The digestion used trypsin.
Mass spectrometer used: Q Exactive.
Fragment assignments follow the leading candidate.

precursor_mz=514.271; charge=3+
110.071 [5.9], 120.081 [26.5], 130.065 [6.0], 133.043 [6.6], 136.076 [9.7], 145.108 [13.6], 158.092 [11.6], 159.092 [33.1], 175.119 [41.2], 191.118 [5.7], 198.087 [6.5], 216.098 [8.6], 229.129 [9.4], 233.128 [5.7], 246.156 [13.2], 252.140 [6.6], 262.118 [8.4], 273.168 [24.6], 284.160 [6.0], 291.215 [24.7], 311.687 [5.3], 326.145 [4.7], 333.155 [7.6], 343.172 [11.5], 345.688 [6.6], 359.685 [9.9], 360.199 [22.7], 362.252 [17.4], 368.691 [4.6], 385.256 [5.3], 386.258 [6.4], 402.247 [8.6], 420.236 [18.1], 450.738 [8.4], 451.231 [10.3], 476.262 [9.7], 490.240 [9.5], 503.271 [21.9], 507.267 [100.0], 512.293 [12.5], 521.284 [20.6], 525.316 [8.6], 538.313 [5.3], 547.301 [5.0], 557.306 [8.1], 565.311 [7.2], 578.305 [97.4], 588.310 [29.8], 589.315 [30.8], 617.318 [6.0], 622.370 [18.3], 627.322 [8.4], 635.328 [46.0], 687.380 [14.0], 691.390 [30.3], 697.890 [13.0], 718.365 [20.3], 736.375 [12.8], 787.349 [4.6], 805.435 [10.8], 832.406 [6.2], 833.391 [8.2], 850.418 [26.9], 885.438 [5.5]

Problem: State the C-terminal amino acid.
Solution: Residue: arginine (R).

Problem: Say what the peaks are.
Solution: y1 175.119, y2 246.156, y3 360.199, y4 507.267, y5 578.305, y6 691.390, y7 805.435, b1 273.168, b2 420.236, b3 521.284, b4 635.328, b5 736.375, b6 850.418, y1-NH3 158.092, y2-NH3 229.129, y3-NH3 343.172, y4-NH3 490.240, b3-H2O 503.271, b4-H2O 617.318, b5-H2O 718.365, b6-H2O 832.406, b6-NH3 833.391, internal TN-H2O 198.087, internal TN 216.098, internal FN 262.118, internal AFN 333.155, imm. F 120.081, intact tag 145.108

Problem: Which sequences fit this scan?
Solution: [iTRAQ4plex]-QFTNTNLAFNAR
Confidence in the match: 99%

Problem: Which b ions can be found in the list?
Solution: b1, b2, b3, b4, b5 and b6.

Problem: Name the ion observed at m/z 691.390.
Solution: mz=691.390; ion=y6; description=the last 6 residues (LAFNAR), charge 1+

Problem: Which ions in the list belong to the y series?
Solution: y1, y2, y3, y4, y5, y6 and y7.